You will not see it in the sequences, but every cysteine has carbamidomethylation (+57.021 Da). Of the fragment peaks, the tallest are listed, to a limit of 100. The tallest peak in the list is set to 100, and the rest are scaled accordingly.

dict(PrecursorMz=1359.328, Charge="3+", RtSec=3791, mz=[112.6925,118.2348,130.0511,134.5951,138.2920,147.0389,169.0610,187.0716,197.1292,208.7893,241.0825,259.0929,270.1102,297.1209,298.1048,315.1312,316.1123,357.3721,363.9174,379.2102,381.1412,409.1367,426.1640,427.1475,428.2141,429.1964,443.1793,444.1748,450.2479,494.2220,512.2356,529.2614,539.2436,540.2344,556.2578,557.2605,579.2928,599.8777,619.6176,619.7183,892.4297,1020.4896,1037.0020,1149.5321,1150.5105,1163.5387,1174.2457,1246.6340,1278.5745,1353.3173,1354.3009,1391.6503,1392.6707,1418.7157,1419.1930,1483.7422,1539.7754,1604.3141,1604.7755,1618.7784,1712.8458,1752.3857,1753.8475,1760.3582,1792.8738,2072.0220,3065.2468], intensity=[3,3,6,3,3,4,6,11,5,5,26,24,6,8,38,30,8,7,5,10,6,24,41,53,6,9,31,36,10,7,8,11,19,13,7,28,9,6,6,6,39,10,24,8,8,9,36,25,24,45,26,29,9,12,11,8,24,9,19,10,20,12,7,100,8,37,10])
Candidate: QGEELPSEELQESQGLLHPQEVQVLEEQGQQEAGFR
How sure: good
Modifications: none
Matched intensity: 66%
Bonds covered: 14 of 35
Source protein: Rho guanine nucleotide exchange factor 35 (ARHGEF35, A5YM69)
Order not shown by the fragments: Q1-E3, P6-Q14, G15-H18, P19-V22, Q23-V24, G29-Q31, G34-R36
Peak annotations: b2-NH3 at 169.0610, internal-GE at 187.0716, internal-EE-H2O at 241.0825, internal-EE at 259.0929, b3-H2O at 297.1209, b3-NH3 at 298.1048, b3 at 315.1312, internal-GEE at 316.1123, y3 at 379.2102, b4-H2O at 426.1640, b4-NH3 at 427.1475, internal-GEEL at 429.1964, internal-PSEE at 443.1793, b4 at 444.1748, y4 at 450.2479, a5 at 529.2614, b5-H2O at 539.2436, b5-NH3 at 540.2344, b5 at 557.2605, y5 at 579.2928, y8 at 892.4297, y9 at 1020.4896, y10 at 1149.5321, y22²⁺ at 1246.6340, y11 at 1278.5745, precursor-H2O³⁺ at 1353.3173, y12 at 1391.6503, y14 at 1618.7784, y31²⁺ at 1760.3582, y18 at 2072.0220

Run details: The sample analysed here came from Homo sapiens. Digestion of the proteins employed trypsin. Precursors were fragmented using HCD.